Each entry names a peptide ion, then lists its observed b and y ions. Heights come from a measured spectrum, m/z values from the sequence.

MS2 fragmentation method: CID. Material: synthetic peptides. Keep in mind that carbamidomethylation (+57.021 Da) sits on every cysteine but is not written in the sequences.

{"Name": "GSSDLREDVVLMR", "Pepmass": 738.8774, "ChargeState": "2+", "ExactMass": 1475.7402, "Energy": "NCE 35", "mz": [306.1594, 347.1198, 373.1774, 419.2435, 431.2286, 460.2038, 480.2251, 509.2791, 518.3119, 565.8212, 586.3013, 616.3049, 617.3803, 623.3347, 651.8215, 710.3666, 732.4073, 745.3475, 860.3745, 861.4499, 959.4429, 1017.5510, 1058.5112, 1130.6350, 1171.5953, 1245.6620, 1302.6359, 1332.6940], "rel_int": [3, 10, 26, 2, 3, 16, 22, 6, 32, 98, 8, 4, 50, 26, 8, 100, 10, 11, 23, 32, 10, 20, 18, 3, 7, 3, 19, 3], "label": ["y2", "b4", "b7^2", "y3", "y7^2", "b5", "b9^2", "y8^2", "y4", "y9^2", "b11^2", "b6", "y5", "y10^2", "b12^2", "y12^2", "y6", "b7", "b8", "y7", "b9", "y8", "b10", "y9", "b11", "y10", "b12", "y11"]}

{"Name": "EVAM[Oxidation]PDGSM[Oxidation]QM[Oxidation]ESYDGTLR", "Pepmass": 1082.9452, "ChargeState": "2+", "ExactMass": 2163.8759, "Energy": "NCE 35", "mz": [389.2507, 446.2722, 447.1908, 544.2399, 544.2436, 561.2991, 659.2705, 716.2920, 724.3624, 725.3029, 753.8136, 803.3240, 811.3271, 811.3945, 859.8535, 933.3712, 940.4371, 950.3594, 968.8897, 1018.4239, 1087.4724, 1215.5310, 1225.4534, 1354.4960, 1362.5664, 1441.5280, 1449.5985, 1506.6199, 1604.5913, 1621.6469, 1718.6996, 1719.6183, 1776.6398, 1865.7350, 1877.6874, 1990.7715], "rel_int": [1, 13, 7, 1, 1, 10, 3, 1, 8, 3, 2, 1, 20, 20, 100, 32, 9, 3, 29, 6, 1, 7, 1, 3, 6, 2, 3, 11, 2, 2, 33, 27, 1, 1, 1, 2], "label": ["y3", "y4", "b4", "y9^2", "b5", "y5", "b6", "b7", "y6", "y12^2", "y13^2", "b8", "y14^2", "y7", "y15^2", "y16^2", "y8", "b9", "y17^2", "y18^2", "y9", "y10", "b11", "b12", "y11", "b13", "y12", "y13", "b14", "y14", "y15", "b15", "b16", "y16", "b17", "b18"]}

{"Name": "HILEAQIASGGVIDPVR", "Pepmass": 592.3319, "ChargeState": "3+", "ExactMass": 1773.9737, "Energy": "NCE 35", "mz": [175.1190, 186.1237, 247.1421, 251.1503, 274.1874, 282.6606, 300.1792, 346.6899, 349.7134, 364.2343, 371.2401, 378.2242, 403.2320, 406.7349, 438.7505, 450.2509, 482.2665, 486.2671, 493.2769, 510.7773, 539.2880, 542.3115, 564.3140, 588.8222, 599.3511, 606.3408, 645.3643, 692.3726, 698.4196, 702.8777, 706.3806, 751.4041, 755.4410, 762.9227, 800.9383, 805.4567, 812.4625, 819.4647, 876.4938, 899.4945, 963.5258, 970.5316, 1020.5472, 1077.5687, 1083.6157, 1176.6372], "rel_int": [1, 1, 1, 2, 2, 1, 1, 2, 2, 1, 29, 1, 19, 2, 44, 6, 23, 64, 4, 7, 47, 5, 15, 1, 66, 1, 100, 18, 13, 30, 3, 3, 30, 3, 8, 13, 21, 1, 8, 16, 3, 2, 1, 11, 1, 2], "label": ["y1", "y3^2", "b4^2", "b2", "y2", "b5^2", "y5^2", "b6^2", "y6^2", "b3", "y3", "y7^2", "b7^2", "y8^2", "b8^2", "y9^2", "b9^2", "y4", "b4", "b10^2", "b11^2", "y11^2", "b5", "b12^2", "y5", "y12^2", "b13^2", "b6", "y6", "b14^2", "y14^2", "b15^2", "y7", "y15^2", "b16^2", "b7", "y8", "y16^2", "b8", "y9", "b9", "y10", "b10", "b11", "y11", "b12"]}

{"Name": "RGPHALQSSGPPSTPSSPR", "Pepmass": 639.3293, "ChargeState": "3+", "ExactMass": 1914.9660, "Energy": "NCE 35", "mz": [180.1055, 214.1299, 223.6215, 224.6244, 260.1429, 272.1479, 272.1717, 311.1826, 316.6850, 322.6718, 359.2037, 366.1878, 380.7143, 424.2303, 446.2358, 448.2415, 463.2405, 467.7463, 491.7513, 496.2570, 519.2786, 543.2885, 544.7834, 578.7833, 593.3098, 632.3627, 636.8258, 644.3362, 687.3497, 699.3546, 731.3682, 734.8732, 735.8760, 760.4213, 779.3920, 803.4026, 822.9081, 828.4210, 847.4533, 871.4344, 880.4398, 925.4738, 934.4854, 982.4952, 991.5068, 1069.5272, 1088.5596, 1156.5593, 1272.6444, 1284.6179, 1373.6920, 1397.7019, 1470.7448], "rel_int": [1, 1, 1, 2, 3, 5, 5, 1, 3, 1, 1, 1, 21, 8, 2, 8, 100, 7, 12, 22, 9, 42, 24, 4, 8, 12, 1, 2, 18, 3, 7, 1, 1, 11, 2, 1, 4, 36, 4, 1, 1, 30, 13, 16, 43, 6, 1, 7, 1, 1, 1, 1, 1], "label": ["y3^2", "b2", "y4^2", "b4^2", "b5^2", "y5^2", "y2", "b3", "b6^2", "y6^2", "y3", "y7^2", "b7^2", "b8^2", "y4", "b4", "y9^2", "b9^2", "y10^2", "b10^2", "b5", "y5", "b11^2", "y12^2", "b12^2", "b6", "b13^2", "y6", "b14^2", "y14^2", "y7", "y15^2", "b15^2", "b7", "b16^2", "y16^2", "b17^2", "y8", "b8", "b18^2", "y18^2", "y9", "b9", "y10", "b10", "y11", "b11", "y12", "b13", "y13", "b14", "y14", "b15"]}